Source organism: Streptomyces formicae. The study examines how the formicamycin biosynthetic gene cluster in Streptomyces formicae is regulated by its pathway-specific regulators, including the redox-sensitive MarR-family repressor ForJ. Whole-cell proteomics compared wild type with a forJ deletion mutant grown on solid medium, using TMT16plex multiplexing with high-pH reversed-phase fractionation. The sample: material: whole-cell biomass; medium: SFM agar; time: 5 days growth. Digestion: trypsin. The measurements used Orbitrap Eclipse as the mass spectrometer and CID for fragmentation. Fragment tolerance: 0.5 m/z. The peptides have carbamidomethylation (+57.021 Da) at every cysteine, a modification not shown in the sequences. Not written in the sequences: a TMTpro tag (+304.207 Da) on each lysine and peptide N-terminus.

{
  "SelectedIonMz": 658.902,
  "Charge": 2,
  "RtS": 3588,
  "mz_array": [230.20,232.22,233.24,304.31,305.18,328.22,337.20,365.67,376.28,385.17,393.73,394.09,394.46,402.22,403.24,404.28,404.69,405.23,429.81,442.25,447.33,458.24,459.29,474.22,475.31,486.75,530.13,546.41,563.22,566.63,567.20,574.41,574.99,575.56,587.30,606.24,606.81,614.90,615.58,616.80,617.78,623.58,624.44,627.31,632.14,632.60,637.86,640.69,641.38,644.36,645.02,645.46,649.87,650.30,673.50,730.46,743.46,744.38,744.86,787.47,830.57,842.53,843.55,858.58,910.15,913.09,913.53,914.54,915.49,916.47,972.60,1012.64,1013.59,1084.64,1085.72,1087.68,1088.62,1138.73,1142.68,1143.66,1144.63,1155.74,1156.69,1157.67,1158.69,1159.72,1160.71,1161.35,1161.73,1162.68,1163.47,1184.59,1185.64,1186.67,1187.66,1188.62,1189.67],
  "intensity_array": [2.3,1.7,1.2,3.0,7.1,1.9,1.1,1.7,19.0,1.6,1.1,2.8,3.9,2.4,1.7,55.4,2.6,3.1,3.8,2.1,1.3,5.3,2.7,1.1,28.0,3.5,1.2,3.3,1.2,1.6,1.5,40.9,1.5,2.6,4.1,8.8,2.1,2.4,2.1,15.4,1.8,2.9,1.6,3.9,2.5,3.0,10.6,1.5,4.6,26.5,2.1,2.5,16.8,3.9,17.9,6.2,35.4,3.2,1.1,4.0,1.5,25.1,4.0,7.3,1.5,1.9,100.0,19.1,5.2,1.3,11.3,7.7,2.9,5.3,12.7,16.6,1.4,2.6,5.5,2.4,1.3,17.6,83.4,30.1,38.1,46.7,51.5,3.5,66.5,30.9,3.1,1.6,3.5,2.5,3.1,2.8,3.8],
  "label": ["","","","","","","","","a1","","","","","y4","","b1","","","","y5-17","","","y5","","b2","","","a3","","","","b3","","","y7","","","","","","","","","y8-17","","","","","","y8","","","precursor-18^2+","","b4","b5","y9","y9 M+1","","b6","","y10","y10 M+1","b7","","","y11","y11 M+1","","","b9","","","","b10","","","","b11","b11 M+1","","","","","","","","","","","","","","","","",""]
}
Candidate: VAVVGGAGGIGR (99%)
Mods: only the fixed ones
Intensity explained: 45%
Bond coverage: 11 of 11
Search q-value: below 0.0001
Protein match: 3-oxoacyl-[acyl-carrier protein] reductase (KY5_0938c, A0A291Q384)
Location: 17-28
Species: Streptomyces formicae
Residues the ladder does not order: none